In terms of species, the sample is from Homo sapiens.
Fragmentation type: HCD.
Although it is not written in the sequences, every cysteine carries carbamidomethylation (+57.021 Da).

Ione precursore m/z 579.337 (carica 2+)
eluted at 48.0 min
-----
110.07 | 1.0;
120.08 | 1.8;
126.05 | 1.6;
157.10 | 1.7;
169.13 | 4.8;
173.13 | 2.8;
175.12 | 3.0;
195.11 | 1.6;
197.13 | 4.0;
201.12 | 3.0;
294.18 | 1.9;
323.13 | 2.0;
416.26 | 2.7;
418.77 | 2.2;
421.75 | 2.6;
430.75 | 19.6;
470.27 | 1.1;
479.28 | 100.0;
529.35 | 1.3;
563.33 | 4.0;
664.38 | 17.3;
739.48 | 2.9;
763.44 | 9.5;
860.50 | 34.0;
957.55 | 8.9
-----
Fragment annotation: y1 +R (175.12), y3 +QL (416.26), y4 +F (563.33), y5 +T (664.38), y6 +V (763.44), y7 +P (860.50), y7²⁺ (430.75), y8 +P (957.55), y8²⁺ (479.28), b2 +LS (201.12), y7-H2O²⁺ (421.75), y8-H2O²⁺ (470.27), a2 (173.13), int. PV-CO (169.13), int. PP (195.11), int. PV (197.13), int. PPV (294.18), Imm-F (120.08)
Top candidate: LSPPVTFQLR, firm, 99%
PTMs: none
Monoisotopic mass: 1156.6604 Da
Explained intensity: 95%
Protein: Nucleoplasmin-2 (NPM2, Q86SE8)
Position in protein: 98-107